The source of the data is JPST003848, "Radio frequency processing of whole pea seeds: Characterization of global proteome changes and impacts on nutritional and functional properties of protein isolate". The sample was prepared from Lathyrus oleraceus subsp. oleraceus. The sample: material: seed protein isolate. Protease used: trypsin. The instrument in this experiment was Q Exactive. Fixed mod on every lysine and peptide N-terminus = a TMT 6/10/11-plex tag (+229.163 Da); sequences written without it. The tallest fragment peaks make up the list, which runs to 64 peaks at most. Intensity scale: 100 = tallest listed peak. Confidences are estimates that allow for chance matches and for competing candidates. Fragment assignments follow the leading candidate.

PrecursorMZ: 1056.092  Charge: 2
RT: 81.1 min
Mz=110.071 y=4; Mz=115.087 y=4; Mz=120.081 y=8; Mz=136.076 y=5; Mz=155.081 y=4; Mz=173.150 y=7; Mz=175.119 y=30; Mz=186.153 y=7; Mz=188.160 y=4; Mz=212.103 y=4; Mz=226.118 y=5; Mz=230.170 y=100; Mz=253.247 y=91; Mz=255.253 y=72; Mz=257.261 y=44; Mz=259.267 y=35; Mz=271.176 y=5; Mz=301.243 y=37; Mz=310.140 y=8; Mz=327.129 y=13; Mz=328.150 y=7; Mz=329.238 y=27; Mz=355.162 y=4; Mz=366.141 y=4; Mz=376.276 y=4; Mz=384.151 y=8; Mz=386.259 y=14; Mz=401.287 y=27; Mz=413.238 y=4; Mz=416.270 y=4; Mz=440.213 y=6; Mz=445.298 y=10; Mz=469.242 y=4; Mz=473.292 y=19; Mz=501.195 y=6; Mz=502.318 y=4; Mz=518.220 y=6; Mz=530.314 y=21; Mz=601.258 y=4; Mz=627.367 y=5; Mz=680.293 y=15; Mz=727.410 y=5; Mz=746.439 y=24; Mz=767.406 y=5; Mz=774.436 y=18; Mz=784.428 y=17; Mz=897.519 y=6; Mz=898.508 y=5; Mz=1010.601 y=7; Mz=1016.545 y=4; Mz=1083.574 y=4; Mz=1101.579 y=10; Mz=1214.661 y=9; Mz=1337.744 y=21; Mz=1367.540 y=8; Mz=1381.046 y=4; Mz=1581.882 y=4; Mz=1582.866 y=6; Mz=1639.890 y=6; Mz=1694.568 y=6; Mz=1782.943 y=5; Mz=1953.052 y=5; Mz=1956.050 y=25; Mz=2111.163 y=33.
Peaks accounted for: [(120.081, "imm. F"), (175.119, "y1"), (212.103, "internal GPG"), (230.170, "tag ion"), (271.176, "y2-NH3"), (301.243, "a1"), (310.140, "internal PTE-H2O"), (327.129, "internal PGGD"), (328.150, "internal PTE"), (329.238, "b1"), (386.259, "b2"), (401.287, "y3"), (413.238, "internal EILG"), (440.213, "internal PGGDL"), (445.298, "a3"), (473.292, "b3"), (502.318, "a4"), (530.314, "b4"), (627.367, "b5"), (727.410, "y7"), (746.439, "a6"), (767.406, "y8-NH3"), (774.436, "b6"), (784.428, "y8"), (897.519, "y9"), (1010.601, "y10"), (1083.574, "b9-H2O"), (1101.579, "b9"), (1214.661, "b10"), (1337.744, "y13"), (1782.943, "y18"), (2111.163, "precursor")]
Proposed sequence: VGSGPFPTEILGPGGDLLR
Reliability: 0.99
Modifications: only the fixed ones
Elemental formula: C93[13C]4H156N23[15N]O28
Calculated mass: 2110.1625 Da
Matched intensity: 55%
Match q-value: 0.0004
Protein: Adenylosuccinate synthetase, chloroplastic (PURA, A0A9D5AYP6)
Residues: 334-352
Protein's organism: Pisum sativum
Measured neutral mass: 2110.169 Da
Order not fixed by the main ion series: P7-E9, P13-D16